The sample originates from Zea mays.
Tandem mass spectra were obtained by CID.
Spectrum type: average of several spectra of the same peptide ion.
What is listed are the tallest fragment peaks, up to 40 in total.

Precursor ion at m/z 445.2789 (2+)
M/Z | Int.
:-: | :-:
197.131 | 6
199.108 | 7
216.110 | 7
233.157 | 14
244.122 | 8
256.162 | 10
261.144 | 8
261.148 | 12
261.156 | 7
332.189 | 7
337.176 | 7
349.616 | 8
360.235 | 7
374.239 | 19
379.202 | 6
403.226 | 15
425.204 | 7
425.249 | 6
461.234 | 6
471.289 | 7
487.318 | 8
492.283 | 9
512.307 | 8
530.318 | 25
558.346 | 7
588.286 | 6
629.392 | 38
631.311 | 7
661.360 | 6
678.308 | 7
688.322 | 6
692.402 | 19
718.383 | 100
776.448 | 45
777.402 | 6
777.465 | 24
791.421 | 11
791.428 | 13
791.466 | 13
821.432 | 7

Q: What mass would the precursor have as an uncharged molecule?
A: Computed: 888.543 Da. Method: (m/z − 1.00728) × 2.

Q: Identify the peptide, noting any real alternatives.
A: {"IFAALLNK": "near certain"}

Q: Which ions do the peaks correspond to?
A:
| m/z | ion |
|---|---|
| 233.157 | a2 |
| 244.122 | y2-NH3 |
| 256.162 | internal AAL |
| 261.148 | y2 |
| 261.156 | b2 |
| 332.189 | b3 |
| 374.239 | y3 |
| 403.226 | b4 |
| 487.318 | y4 |
| 558.346 | y5 |
| 629.392 | b6 |
| 776.448 | y7 |
| 777.465 | y7 isotope |

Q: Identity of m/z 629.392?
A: The ion b6 accounts for m/z 629.392: the first 6 residues (IFAALL), charge 1+.

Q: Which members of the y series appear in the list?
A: y2, y3, y4, y5 and y7.

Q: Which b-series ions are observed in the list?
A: b2, b3, b4 and b6.